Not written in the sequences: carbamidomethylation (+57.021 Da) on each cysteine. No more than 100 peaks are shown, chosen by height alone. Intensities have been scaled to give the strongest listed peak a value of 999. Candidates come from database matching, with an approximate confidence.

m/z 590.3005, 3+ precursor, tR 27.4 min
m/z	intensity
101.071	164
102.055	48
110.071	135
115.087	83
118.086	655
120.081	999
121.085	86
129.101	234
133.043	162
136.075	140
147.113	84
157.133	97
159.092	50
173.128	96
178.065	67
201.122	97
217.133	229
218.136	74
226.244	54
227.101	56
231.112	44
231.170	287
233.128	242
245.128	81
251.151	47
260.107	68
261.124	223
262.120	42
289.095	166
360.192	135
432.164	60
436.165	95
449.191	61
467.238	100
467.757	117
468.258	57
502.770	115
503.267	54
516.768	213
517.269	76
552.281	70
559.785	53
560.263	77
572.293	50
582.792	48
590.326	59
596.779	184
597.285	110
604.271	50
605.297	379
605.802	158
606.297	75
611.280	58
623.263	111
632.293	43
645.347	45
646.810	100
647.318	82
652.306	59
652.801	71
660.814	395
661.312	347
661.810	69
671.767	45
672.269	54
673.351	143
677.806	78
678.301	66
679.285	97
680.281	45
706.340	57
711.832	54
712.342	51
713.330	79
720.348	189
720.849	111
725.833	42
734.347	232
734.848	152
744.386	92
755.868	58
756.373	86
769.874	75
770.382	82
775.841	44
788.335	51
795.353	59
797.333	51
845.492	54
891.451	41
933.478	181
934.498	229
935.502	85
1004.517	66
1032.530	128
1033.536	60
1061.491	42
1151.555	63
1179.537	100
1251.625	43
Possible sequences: {"CRDKLPYVCQFAIV": "99%"}
Modifications: only the fixed ones
Molecular formula: C79H125N21O21S2
Monoisotopic mass: 1767.8800 Da
Explained intensity: 55%
Bond coverage: 10 of 13
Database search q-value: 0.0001
Order taken from the database: C1-D3, P6-Y7
Labelled peaks: Imm-Q at 101.07, y1 at 118.09, Imm-F at 120.08, Imm-F isotope at 121.09, a1 at 133.04, Imm-Y at 136.08, y2 at 231.17, internal PY-28 at 233.13, internal VC at 260.11, internal PY at 261.12, internal CQ at 289.10, internal PYV at 360.19, b3 at 432.16, internal CQF at 436.17, b7(2+) at 467.24, b8(2+) at 516.77, b8(2+) isotope at 517.27, b4 at 560.26, b9(2+) at 596.78, b9(2+) isotope at 597.29, a5 at 645.35, b10-17(2+) at 652.31, b10(2+) at 660.81, b10(2+) isotope at 661.31, b10(2+) 2nd isotope at 661.81, b5 at 673.35, y6-17 at 720.35, b11-17(2+) at 725.83, b11(2+) at 734.35, b11(2+) isotope at 734.85, b12(2+) at 769.87, b12(2+) isotope at 770.38, internal PYVCQF at 795.35, b7 at 933.48, b8 at 1032.53, b8 isotope at 1033.54

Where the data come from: The protease used was trypsin. Analysis was carried out on Orbitrap Exploris 480.